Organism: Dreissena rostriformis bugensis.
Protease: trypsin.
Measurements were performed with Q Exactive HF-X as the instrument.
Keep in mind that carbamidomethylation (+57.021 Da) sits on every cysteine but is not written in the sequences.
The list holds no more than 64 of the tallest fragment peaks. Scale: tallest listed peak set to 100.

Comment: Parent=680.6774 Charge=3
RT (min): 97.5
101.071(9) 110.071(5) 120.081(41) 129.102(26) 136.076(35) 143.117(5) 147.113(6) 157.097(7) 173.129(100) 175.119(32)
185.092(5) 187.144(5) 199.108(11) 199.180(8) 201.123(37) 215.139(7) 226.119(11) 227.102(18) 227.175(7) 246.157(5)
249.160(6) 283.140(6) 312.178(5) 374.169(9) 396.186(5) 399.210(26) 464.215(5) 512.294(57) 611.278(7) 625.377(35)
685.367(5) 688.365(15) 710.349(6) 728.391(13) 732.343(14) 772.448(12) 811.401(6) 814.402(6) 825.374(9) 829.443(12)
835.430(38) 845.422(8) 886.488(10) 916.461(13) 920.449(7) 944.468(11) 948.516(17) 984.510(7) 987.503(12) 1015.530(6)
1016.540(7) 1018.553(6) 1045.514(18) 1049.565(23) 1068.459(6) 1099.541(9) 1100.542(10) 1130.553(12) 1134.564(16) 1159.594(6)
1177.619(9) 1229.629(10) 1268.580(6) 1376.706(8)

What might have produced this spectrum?
SIYGDKFVDENFILSHR
Assignment confidence: 99%

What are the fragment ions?
173.129 [a2], 512.294 [y4], 120.081 [immonium F], 201.123 [b2], 625.377 [y5], 136.076 [immonium Y], 175.119 [y1], 399.210 [y3], 772.448 [y6], 1130.553 [y9], 1229.629 [y10], 886.488 [y7], 1376.706 [y11], 199.180 [internal IL-28], 227.175 [internal IL], 1016.540 [y8 isotope], 920.449 [y15^2], 811.401 [b7], 1268.580 [b11], 1015.530 [y8], 312.178 [y2], 110.071 [immonium H], 464.215 [internal YGDK]